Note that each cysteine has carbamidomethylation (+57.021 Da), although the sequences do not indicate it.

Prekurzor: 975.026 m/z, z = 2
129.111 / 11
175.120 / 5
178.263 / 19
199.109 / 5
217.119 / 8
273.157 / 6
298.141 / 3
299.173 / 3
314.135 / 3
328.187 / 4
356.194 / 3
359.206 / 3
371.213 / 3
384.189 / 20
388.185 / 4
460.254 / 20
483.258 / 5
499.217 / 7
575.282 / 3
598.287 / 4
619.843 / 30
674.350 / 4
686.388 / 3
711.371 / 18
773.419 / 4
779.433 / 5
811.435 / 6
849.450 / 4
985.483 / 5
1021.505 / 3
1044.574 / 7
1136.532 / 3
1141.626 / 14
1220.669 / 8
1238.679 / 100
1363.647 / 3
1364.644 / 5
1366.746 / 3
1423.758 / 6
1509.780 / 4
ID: VLDPTGQPPGTIVVDTPSR - 0.99
PTMs: none
Elemental formula: C85H141N23O29
Matched intensity: 70%
Cleavages seen: 12 of 18
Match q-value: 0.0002
Source protein: Hypothetical conserved protein (RHE_CH01168, Q2KB13)
Residues: 95-113
Species: Rhizobium etli
Assignments: 175.120 y1; 199.109 int PT; 314.135 int DPT; 328.187 b3; 359.206 y3; 384.189 int PTGQ; 460.254 y4; 575.282 y5; 619.843 y12 2+; 674.350 y6; 711.371 b7; 773.419 y7; 811.435 y16 2+; 1044.574 y10; 1141.626 y11; 1220.669 y12-H2O; 1238.679 y12; 1366.746 y13; 1423.758 y14

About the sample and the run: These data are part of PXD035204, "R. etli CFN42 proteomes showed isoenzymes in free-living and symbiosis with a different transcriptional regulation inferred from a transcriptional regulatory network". Taxon: Rhizobium etli CFN 42. Recorded for this sample: strain: CFN42; material: bacteroids from root nodules; setting: symbiosis with Phaseolus vulgaris; time: 18 days post-inoculation. Proteins were digested with trypsin. The fragmentation method was HCD, and the measurements were made on LTQ.